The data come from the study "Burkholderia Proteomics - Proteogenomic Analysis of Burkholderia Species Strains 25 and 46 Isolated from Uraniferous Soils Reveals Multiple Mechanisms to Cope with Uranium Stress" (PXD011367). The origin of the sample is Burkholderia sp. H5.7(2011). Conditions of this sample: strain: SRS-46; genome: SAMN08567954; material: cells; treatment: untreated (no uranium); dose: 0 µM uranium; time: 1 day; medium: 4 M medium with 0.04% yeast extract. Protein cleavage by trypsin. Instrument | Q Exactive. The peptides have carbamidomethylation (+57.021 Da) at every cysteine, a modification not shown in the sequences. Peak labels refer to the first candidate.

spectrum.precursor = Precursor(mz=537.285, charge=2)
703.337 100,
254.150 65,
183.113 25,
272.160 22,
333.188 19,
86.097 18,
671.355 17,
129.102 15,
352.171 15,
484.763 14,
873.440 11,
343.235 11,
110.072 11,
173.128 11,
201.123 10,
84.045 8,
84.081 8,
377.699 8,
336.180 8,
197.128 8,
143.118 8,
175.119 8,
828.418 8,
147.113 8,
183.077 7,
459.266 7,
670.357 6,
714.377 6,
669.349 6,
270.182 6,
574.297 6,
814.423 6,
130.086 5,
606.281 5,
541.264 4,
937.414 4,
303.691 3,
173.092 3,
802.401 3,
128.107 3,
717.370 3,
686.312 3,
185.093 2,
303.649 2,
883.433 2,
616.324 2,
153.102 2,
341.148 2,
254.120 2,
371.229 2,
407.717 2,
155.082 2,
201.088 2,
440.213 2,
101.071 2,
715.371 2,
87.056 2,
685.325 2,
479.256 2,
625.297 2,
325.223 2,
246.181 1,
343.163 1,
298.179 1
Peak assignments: 703.337 is y7 | 254.150 is b3-H2O | 183.113 is b2-H2O | 272.160 is b3 | 333.188 is y3 | 352.171 is y7++ | 873.440 is y9 | 343.235 is a4 | 173.128 is a2 | 201.123 is b2 | 197.128 is int VP | 175.119 is y1 | 606.281 is y6 | 173.092 is int TA | 802.401 is y8 | 686.312 is y7-NH3 | 303.649 is y6++ | 371.229 is b4 | 155.082 is int PG | 685.325 is y7-H2O | 343.163 is y7-H2O++
Assignment: VTAVPGTDGTR (0.99)
Modifications: none; Chemical formula: C44H76N14O17; Monoisotopic mass: 1072.5513 Da; Intensity explained: 58%; Observed mass: 1072.555 Da